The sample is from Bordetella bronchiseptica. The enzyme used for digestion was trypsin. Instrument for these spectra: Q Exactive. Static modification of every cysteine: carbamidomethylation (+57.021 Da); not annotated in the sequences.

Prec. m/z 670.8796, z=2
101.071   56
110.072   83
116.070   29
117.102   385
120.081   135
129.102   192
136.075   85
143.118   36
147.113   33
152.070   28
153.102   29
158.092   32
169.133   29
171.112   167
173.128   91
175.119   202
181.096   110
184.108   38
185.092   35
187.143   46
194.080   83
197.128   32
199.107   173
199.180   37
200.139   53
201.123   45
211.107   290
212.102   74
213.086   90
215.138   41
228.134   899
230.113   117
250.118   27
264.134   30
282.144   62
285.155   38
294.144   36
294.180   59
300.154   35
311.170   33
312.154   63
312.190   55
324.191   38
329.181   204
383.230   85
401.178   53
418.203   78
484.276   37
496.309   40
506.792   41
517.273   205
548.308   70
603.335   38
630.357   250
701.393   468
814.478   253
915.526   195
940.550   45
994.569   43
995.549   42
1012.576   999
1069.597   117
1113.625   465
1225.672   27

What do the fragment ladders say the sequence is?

The precursor at m/z 670.8796 with charge 2+ has a neutral mass of 1339.745 Da.

y series from the C-terminal end, starting value H2O + H+ (19.018):
y1 175.119: +156.101 = R
y3 418.203: +243.084 = a mass that would fit D + Q, or E + N, or G + W
y4 517.273: +99.070 = V
y5 630.357: +113.084 = L/I
y6 701.393: +71.036 = A
y7 814.478: +113.085 = L/I
y8 915.526: +101.048 = T
y9 1012.576: +97.050 = P
y10 1113.625: +101.049 = T
The last y ion falls 227.13 short of MH+, which corresponds to a mass that would fit A + R, or L/I + N, or Q + V

b series | from N-terminus | start H+ (1.007):
b2 228.134: +227.127 = a mass that would fit A + R, or L/I + N, or Q + V
b3 329.181: +101.047 = T

These singly charged ions give only part of the sequence: {227.127}TPTLALV{243.084}R. Leu and Ile weigh the same, so both are written L.

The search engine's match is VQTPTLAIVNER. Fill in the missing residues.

The gap of 227.127 is VQ, calculated 227.127.
The gap of 243.084 is NE, calculated 243.086.
Peptide mass: 1339.746 Da (calculated).

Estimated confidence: 99%
Assignments: imm Q (101.07), y1-NH3 (158.09), int TP-CO (171.11), y1 (175.12), int TP-H2O (181.10), int TL-CO (187.14), int TL-H2O (197.13), int TP (199.11), a2 (200.14), b2-NH3 (211.11), int QT-H2O (212.10), int TL (215.14), b2 (228.13), int QT (230.11), int TPT-H2O (282.14), int PTL-H2O (294.18), int TPT (300.15), b3-H2O (311.17), b3-NH3 (312.15), int PTL (312.19), b3 (329.18), int PTLA (383.23), y3-NH3 (401.18), y3 (418.20), int PTLAI (496.31), y9++ (506.79), y4 (517.27), y10-H2O++ (548.31), y5 (630.36), y6 (701.39), y7 (814.48), y8 (915.53), y9-H2O (994.57), y9-NH3 (995.55), y9 (1012.58), y10 (1113.63)